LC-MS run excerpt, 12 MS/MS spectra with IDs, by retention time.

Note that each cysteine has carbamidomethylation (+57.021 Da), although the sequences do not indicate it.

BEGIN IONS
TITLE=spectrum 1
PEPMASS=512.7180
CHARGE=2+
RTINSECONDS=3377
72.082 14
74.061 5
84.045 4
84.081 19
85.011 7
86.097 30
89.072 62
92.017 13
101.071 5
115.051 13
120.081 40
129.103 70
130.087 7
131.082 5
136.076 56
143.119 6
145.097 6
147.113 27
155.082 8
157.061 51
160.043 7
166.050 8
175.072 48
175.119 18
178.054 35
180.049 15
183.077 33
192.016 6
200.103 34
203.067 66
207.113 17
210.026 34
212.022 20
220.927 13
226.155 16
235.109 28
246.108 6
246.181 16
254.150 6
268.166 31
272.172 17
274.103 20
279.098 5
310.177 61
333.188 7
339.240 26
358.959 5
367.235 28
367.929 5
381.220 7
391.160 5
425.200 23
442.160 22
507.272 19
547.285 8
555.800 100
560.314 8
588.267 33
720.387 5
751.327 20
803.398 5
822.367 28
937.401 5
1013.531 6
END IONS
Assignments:
imm K-NH3	84.081
y1-H2O	129.103
y1-NH3	130.087
imm Y	136.076
y1	147.113
a2	175.072
b2	203.067
a3	246.108
b3	274.103
y2	310.177
y3	425.200
internal YYD	442.160
y4	588.267
y5	751.327
y6	822.367
y7	937.401
Potential peptides:
1. SDAYYDYK	99%
Cleavages seen: 7 of 7
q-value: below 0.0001
From protein: Metal-pseudopaline receptor CntO (fiuA, Q9I648)

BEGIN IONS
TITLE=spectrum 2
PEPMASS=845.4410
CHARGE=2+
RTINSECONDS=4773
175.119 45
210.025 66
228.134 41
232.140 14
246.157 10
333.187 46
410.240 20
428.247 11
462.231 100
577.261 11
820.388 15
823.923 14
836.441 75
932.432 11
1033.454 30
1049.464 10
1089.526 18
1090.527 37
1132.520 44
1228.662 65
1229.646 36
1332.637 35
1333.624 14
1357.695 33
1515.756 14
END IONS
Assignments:
y1	175.119
b3	228.134
y2	246.157
y3	333.187
b5-H2O	410.240
b5	428.247
y4	462.231
y5	577.261
y7	820.388
precursor-H2O++	836.441
y9-NH3	1033.454
y10-NH3	1132.520
b12	1228.662
y12-NH3	1332.637
b13	1357.695
b15	1515.756
Potential peptides:
1. VGALSIVTESRDESAR	99%
Cleavages seen: 8 of 15
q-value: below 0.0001
From protein: Aspartate aminotransferase (aspC, P72173)

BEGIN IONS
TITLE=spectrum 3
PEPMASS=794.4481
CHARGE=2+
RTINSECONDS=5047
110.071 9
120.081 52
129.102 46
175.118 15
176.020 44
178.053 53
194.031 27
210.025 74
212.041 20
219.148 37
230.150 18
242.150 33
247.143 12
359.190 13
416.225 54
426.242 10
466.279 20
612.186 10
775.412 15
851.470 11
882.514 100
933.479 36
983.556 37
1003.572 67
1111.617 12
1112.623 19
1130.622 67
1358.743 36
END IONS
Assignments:
imm F	120.081
y1	175.118
b2	230.150
b3	359.190
y8	882.514
y9	983.556
y10-H2O	1112.623
y10	1130.622
y12	1358.743
Potential peptides:
1. TKEVFTPLVGNQVR	90%
Cleavages seen: 6 of 13
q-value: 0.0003
From protein: Cysteine--tRNA ligase (cysS, Q9I2U7)

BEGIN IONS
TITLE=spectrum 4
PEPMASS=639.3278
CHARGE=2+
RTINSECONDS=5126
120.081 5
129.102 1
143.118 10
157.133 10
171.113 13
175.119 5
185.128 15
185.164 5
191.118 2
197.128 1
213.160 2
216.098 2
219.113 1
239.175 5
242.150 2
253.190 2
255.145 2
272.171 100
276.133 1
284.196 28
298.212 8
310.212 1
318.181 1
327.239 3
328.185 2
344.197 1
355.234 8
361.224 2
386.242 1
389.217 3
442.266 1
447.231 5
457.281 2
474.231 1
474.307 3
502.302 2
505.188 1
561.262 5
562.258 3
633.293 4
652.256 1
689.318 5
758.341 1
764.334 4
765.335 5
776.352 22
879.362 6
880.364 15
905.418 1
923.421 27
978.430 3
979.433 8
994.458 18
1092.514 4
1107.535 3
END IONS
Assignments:
imm F	120.081
a2	143.118
internal LA-CO	157.133
b2	171.113
y1	175.119
internal LA	185.128
internal AF-CO	191.118
internal SQ	216.098
internal AF	219.113
y2-NH3	255.145
y2	272.171
b3	284.196
internal LLA	298.212
a4	327.239
b4	355.234
y4	474.231
a5	474.307
b5	502.302
y5	561.262
y6	689.318
y7-H2O	758.341
y7	776.352
y8-H2O	905.418
y8	923.421
y9	994.458
y10	1107.535
Potential peptides:
1. GLLAFSQSSDPR	99%
Cleavages seen: 9 of 11
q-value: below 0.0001
From protein: Acyl-homoserine lactone acylase PvdQ (pvdQ, Q9I194)

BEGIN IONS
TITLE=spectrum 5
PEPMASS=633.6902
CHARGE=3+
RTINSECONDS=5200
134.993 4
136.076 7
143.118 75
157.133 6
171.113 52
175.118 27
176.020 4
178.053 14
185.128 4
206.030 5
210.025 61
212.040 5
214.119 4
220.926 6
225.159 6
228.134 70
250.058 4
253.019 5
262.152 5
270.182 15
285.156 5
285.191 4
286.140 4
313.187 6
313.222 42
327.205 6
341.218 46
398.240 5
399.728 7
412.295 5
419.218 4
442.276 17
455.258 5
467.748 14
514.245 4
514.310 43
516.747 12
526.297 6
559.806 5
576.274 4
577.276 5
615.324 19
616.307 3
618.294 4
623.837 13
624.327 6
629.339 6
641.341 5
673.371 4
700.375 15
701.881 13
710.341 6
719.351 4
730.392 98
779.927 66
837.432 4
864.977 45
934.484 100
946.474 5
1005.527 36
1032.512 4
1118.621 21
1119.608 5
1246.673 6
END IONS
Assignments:
a2	143.118
internal LA-CO	157.133
b2	171.113
y1	175.118
internal LA	185.128
internal VGG	214.119
b3	228.134
internal VGL	270.182
internal GVQ	285.156
internal QLA	313.187
a4	313.222
internal GLVG	327.205
b4	341.218
internal GVQL	398.240
y8++	419.218
y9++	467.748
y5	514.310
y11++	559.806
y12-NH3++	615.324
y12++	623.837
y6	629.339
y13++	673.371
y7	700.375
y14++	701.881
y15++	730.392
y16++	779.927
y8	837.432
y18++	864.977
y9	934.484
y10	1005.527
y12	1246.673
Potential peptides:
1. AVGLVGGVQLAPHADGPGKR	99%
Cleavages seen: 15 of 19
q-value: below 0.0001
From protein: Probable pyridoxal-dependent aminotransferase (PA5313, Q9HTP1)

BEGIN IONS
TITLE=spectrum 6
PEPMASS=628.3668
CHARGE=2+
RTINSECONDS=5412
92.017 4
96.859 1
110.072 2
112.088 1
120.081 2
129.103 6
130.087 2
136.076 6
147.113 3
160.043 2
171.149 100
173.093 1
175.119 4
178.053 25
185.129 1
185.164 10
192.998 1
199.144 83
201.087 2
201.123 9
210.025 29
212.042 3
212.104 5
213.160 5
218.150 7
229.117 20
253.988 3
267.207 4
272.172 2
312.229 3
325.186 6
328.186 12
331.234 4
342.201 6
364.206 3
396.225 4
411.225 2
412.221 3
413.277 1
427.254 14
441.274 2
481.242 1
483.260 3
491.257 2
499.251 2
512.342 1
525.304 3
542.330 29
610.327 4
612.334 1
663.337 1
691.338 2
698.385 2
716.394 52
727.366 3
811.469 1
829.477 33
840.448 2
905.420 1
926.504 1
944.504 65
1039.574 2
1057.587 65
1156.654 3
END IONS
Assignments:
y1-H2O	129.103
y1-NH3	130.087
y1	147.113
a2	171.149
internal LA	185.129
internal VI-CO	185.164
b2	199.144
y2-NH3	201.123
internal PN	212.104
internal VI	213.160
y2	218.150
internal ID	229.117
b3	312.229
internal PNL	325.186
internal VID	328.186
y3	331.234
internal IDL	342.201
internal PNLA	396.225
internal SPNL	412.221
b4	427.254
y5-NH3	525.304
y5	542.330
y6-NH3	612.334
y7-H2O	698.385
y7	716.394
y8	829.477
y9	944.504
y10-H2O	1039.574
y10	1057.587
y11	1156.654
Potential peptides:
1. VVIDLSSPNLAK	99%
Cleavages seen: 9 of 11
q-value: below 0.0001
From protein: Arginine--tRNA ligase (argS, Q9HUC8)

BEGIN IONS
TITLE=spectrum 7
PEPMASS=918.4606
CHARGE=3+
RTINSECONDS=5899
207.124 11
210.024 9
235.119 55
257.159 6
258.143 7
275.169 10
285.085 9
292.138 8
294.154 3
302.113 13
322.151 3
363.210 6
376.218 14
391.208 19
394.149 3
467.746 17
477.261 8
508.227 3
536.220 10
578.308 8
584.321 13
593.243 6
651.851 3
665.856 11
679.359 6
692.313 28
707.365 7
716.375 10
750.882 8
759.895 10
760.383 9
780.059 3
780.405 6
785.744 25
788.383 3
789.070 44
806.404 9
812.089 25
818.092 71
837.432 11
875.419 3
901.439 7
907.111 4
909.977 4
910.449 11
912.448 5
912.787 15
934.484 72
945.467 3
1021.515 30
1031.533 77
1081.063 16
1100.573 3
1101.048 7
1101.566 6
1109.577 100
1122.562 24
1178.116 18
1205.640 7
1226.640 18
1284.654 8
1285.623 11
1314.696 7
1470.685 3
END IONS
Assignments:
internal PH-CO	207.124
internal PH	235.119
y2-H2O	257.159
y2-NH3	258.143
y2	275.169
internal PHG	292.138
internal HGV	294.154
b2	302.113
y3	376.218
internal PHGV	391.208
y9++	467.746
y4	477.261
a4	508.227
b4	536.220
y5	578.308
b5	593.243
y6	679.359
b6	692.313
y7	780.405
y22+++	785.744
y23+++	818.092
y8	837.432
b16-H2O++	901.439
b16++	910.449
precursor-H2O+++	912.448
precursor-NH3+++	912.787
y9	934.484
b8	945.467
y10	1021.515
y19++	1031.533
y20++	1081.063
y21-H2O++	1100.573
y21-NH3++	1101.048
y21++	1109.577
y11	1122.562
y22++	1178.116
y23++	1226.640
y12	1285.623
y14	1470.685
Potential peptides:
1. WDPHGVPRPQIGQYTSPGTTTTTQK	99%
Cleavages seen: 18 of 24
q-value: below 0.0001
From protein: Fe(3+)-pyochelin receptor (fptA, P42512)

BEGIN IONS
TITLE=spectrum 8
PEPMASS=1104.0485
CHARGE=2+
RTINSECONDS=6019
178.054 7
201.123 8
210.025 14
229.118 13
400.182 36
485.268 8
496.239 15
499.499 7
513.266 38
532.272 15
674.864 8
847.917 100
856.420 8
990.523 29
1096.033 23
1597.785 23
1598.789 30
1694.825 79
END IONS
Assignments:
a2	201.123
b2	229.118
b4	400.182
a5	485.268
b5-NH3	496.239
b5	513.266
y5	532.272
y15++	847.917
y9	990.523
y14	1597.785
y14 isotope	1598.789
y15	1694.825
Potential peptides:
1. DLGNLPPNVCHPTFLGEQAK	90%
Cleavages seen: 6 of 19
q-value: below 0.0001
From protein: Cytosol aminopeptidase (pepA, O68822)

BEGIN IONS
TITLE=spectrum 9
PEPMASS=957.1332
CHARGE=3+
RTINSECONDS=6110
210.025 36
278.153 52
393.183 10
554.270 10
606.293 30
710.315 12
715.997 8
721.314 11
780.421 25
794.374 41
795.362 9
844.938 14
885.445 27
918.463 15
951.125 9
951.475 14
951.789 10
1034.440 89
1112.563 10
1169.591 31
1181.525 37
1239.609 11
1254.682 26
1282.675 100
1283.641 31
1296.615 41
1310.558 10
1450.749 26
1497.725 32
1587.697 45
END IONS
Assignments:
y2	278.153
y3	393.183
internal PAHTF	554.270
y6	606.293
y13++	710.315
y7	721.314
y15++	794.374
b17++	844.938
b9	885.445
b18++	918.463
precursor-H2O+++	951.125
y10	1034.440
b11	1112.563
b12	1169.591
y11	1181.525
a13	1254.682
b13	1282.675
b26++	1296.615
b15	1450.749
y15	1587.697
Potential peptides:
1. IRGVESGGEVQGLPAHTFPTDDGGVDMK	90%
Cleavages seen: 11 of 27
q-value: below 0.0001
From protein: Type VI secretion system sheath protein TssC1 (tssC1, Q9I748)

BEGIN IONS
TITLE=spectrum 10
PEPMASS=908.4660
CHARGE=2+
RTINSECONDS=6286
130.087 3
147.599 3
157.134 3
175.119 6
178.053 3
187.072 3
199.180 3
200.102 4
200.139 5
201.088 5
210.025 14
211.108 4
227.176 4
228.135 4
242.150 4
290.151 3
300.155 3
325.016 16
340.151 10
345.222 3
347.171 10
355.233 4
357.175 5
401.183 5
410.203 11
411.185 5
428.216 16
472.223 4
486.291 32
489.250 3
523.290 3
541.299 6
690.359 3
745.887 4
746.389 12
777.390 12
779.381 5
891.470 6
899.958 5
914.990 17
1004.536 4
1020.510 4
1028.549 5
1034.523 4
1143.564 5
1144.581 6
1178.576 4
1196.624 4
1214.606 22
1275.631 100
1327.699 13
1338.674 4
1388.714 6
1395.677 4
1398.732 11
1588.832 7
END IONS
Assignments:
y1	175.119
a2	200.139
internal EA	201.088
b2-NH3	211.108
b2	228.135
internal VEA	300.155
b3-NH3	340.151
b3	357.175
b4-H2O	410.203
b4-NH3	411.185
b4	428.216
b5-H2O	523.290
b5	541.299
y6	779.381
precursor-NH3++	899.958
y9	1034.523
y11	1178.576
y12	1275.631
y13	1388.714
Potential peptides:
1. QVEALPGSAALAFEEQR	99%
Cleavages seen: 8 of 16
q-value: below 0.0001
From protein: Probable non-ribosomal peptide synthetase (PA3327, Q9HYR8)

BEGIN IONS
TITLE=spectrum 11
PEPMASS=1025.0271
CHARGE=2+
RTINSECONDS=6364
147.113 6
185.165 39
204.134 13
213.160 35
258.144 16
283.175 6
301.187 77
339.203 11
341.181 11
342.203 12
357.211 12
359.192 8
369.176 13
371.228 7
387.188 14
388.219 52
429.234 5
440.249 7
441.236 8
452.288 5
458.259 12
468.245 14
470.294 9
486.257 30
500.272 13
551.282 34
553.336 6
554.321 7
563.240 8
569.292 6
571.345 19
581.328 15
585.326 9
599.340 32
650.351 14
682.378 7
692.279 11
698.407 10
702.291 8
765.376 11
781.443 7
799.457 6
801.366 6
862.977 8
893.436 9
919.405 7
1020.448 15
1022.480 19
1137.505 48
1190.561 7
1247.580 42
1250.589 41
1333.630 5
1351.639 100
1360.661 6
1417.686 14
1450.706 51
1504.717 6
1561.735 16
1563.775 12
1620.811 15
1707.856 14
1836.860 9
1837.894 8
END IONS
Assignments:
y1	147.113
a2	185.165
y2	204.134
b2	213.160
internal SGL	258.144
y3-H2O	283.175
y3	301.187
b3	342.203
internal GLVT	371.228
internal ESGL	387.188
y4	388.219
b4	429.234
a5	458.259
b5-H2O	468.245
b5	486.257
y5	551.282
a6	571.345
b6-H2O	581.328
b6	599.340
y6	650.351
b7	698.407
y7	765.376
b8-H2O	781.443
b8	799.457
y8	893.436
y9	1022.480
y10	1137.505
y11	1250.589
y12-H2O	1333.630
y12	1351.639
y13	1450.706
y15	1620.811
y16	1707.856
Potential peptides:
1. LVESGLVTLDEQDVYSPGK	99%
Cleavages seen: 17 of 18
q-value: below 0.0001
From protein: Transcriptional repressor (PA2384, Q9I195)
Likely interfering peptide: IGVSMGSGIGGLTNIENNCR (2+, m/z 1024.99): b4 357.211, y5 692.279, y7 919.405, y8 1020.448, y10 1190.561, y11 1247.580, y12 1360.661, y13 1417.686, y14 1504.717, y15 1561.735

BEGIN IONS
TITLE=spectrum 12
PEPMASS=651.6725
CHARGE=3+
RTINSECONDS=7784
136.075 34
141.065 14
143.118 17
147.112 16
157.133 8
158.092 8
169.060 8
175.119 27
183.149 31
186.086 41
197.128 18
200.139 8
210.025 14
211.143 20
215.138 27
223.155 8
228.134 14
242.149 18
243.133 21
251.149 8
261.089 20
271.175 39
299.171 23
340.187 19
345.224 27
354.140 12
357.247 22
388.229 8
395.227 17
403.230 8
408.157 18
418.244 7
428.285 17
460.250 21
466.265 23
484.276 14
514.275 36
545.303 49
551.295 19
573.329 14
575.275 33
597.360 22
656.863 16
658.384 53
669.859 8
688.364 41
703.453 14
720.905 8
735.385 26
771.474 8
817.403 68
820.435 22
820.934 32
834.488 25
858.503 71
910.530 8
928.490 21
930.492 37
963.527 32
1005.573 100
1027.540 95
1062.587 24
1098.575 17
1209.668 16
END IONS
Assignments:
y1	147.112
a2	158.092
b2-NH3	169.060
b2	186.086
b4-NH3	354.140
y3	357.247
y4	428.285
y11++	669.859
y6	703.453
y12++	735.385
y14++	820.435
y14++ isotope	820.934
y7	834.488
y8	963.527
y9	1062.587
y10	1209.668
Potential peptides:
1. ANQGLMEFVEMFKAPIK	99%
Cleavages seen: 12 of 16
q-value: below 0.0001
From protein: PrkA AAA domain-containing protein (PA0588, Q9I5U9)

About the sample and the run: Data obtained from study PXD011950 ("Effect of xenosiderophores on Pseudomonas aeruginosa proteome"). This sample is of Pseudomonas aeruginosa PAO1 origin. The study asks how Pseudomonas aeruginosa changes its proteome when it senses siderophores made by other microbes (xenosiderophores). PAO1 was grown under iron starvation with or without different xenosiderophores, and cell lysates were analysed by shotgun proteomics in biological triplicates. Cells lysed by sonication; protein precipitated with ammonium acetate in methanol, reduced, alkylated and digested with trypsin; nanoLC-MS/MS on an EASY-nLC 1000 with a Q Exactive Plus, label-free shotgun proteomics. Sample conditions: strain: PAO1; material: cell lysate; medium: iron-starvation medium. Peptides were generated by digestion with trypsin.